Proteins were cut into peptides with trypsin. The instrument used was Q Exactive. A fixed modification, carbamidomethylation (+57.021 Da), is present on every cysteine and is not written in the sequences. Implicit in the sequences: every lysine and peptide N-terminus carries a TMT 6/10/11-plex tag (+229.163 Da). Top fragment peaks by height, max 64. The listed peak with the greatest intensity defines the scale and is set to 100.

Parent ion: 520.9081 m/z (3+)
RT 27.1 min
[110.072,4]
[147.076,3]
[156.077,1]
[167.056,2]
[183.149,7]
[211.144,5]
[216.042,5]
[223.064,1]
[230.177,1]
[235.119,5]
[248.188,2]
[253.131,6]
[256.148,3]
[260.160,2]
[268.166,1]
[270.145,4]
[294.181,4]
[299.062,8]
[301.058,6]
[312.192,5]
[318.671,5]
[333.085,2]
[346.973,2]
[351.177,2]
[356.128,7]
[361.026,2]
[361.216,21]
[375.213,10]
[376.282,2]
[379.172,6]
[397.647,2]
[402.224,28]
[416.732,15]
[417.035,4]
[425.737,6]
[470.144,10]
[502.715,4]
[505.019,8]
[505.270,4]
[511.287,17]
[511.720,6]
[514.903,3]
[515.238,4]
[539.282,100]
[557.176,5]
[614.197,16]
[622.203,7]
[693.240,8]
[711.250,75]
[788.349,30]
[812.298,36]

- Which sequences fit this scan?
  1) GDHPLTPGSHY[+79.9663]A (0.99)

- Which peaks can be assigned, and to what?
  Imm-H (110.072), int PL-CO (183.149), int PL (211.144), Imm-Y(ph) (216.042), int HP (235.119), b3²⁺ (270.145), int PLT-H2O (294.181), int PLT (312.192), b4²⁺ (318.671), y2 (333.085), y6²⁺ (356.128), b5²⁺ (375.213), int PGSH (379.172), y7-H2O²⁺ (397.647), b2 (402.224), b6-H2O²⁺ (416.732), b6²⁺ (425.737), y3 (470.144), y9-H2O²⁺ (502.715), a3 (511.287), y9²⁺ (511.720), p-H2O³⁺ (514.903), p-NH3³⁺ (515.238), b3 (539.282), y4 (557.176), y5 (614.197), int PGSHY[+79.9663] (622.203), y6-H2O (693.240), y6 (711.250), y7 (812.298)